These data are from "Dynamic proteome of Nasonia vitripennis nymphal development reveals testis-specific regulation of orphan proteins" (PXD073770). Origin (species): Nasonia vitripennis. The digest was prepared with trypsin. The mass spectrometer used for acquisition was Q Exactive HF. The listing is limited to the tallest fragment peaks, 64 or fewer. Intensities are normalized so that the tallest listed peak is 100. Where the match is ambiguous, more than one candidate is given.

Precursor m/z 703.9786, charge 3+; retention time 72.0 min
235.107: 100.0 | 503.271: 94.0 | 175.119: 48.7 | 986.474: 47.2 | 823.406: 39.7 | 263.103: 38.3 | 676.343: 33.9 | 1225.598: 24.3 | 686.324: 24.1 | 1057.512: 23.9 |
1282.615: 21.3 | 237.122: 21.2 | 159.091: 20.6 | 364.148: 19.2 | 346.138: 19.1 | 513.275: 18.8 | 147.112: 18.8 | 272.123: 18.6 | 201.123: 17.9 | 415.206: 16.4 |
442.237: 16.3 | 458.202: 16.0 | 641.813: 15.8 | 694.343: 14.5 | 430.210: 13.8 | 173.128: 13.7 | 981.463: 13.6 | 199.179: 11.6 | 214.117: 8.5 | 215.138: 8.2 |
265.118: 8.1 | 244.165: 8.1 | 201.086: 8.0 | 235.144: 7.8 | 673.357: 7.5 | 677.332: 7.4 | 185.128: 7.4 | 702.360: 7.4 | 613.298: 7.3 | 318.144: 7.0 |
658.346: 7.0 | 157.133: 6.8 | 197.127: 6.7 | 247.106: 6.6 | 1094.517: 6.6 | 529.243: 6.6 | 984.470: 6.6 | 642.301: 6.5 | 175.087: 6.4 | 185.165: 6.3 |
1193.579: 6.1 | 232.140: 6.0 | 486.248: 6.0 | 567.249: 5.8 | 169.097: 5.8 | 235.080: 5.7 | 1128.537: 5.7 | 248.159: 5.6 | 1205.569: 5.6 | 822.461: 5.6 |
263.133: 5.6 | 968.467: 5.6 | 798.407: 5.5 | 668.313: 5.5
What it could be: {"DFTYDGEGPAAYFYAGHTK": 0.99}
PTMs: none; Theoretical neutral mass: 2108.9116 Da; Precursor mass error: +1.1 ppm; Stretches of unproven order: D1-F2, Y4-E7, G16-H17
Marked peaks:
235.107,a2+
986.474,y8+
823.406,y7+
263.103,b2+
676.343,y6+
1225.598,y11+
1057.512,y9+
1282.615,y12+
237.122,TY-CO internal
364.148,b3+
346.138,b3-H2O+
513.275,y5+
147.112,y1+
442.237,y4+
641.813,y12++
265.118,TY internal
613.298,y11++
247.106,TY-H2O internal
169.097,PA internal
1128.537,y10+
248.159,y2+
968.467,y8-H2O+